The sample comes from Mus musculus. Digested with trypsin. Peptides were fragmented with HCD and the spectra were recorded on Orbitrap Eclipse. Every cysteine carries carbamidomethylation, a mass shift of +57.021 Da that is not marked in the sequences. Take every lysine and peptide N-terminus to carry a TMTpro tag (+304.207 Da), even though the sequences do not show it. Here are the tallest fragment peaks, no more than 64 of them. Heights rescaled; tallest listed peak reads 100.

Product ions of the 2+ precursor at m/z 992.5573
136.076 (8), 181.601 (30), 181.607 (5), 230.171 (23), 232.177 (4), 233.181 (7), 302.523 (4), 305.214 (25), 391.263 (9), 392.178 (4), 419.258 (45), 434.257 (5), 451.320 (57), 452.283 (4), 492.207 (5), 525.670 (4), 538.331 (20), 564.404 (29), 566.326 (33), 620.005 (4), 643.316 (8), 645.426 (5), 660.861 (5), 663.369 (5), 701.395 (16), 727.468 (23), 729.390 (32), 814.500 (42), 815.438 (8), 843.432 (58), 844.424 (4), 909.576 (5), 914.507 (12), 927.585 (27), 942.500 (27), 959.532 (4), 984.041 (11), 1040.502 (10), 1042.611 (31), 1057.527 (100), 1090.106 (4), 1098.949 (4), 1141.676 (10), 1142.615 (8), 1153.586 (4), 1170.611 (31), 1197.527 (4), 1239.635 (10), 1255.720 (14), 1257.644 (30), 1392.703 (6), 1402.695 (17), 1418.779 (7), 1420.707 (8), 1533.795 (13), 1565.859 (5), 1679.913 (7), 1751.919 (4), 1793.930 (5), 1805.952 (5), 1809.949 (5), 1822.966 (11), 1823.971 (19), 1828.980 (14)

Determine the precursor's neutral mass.
First m/z − 1.00728, then × 2: 1983.100 Da.

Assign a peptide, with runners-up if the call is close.
NFYNVDISYLK
Reliability: very high, 99%
Close rivals: nothing close

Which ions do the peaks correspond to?
136.08  imm(Y)
305.21  intact tag
391.26  a(1)
419.26  b(1)
451.32  y(1)
492.21  internal YNVD
538.33  a(2)
564.40  y(2)
566.33  b(2)
701.40  a(3)
727.47  y(3)
729.39  b(3)
814.50  y(4)
815.44  a(4)
843.43  b(4)
909.58  y(5)-H2O
914.51  a(5)
927.59  y(5)
942.50  b(5)
984.04  p-NH3++
1040.50  b(6)-NH3
1042.61  y(6)
1057.53  b(6)
1141.68  y(7)
1142.62  a(7)
1153.59  b(7)-NH3
1170.61  b(7)
1239.64  b(8)-H2O
1255.72  y(8)
1257.64  b(8)
1402.70  b(9)-H2O
1418.78  y(9)
1420.71  b(9)
1533.80  b(10)
1565.86  y(10)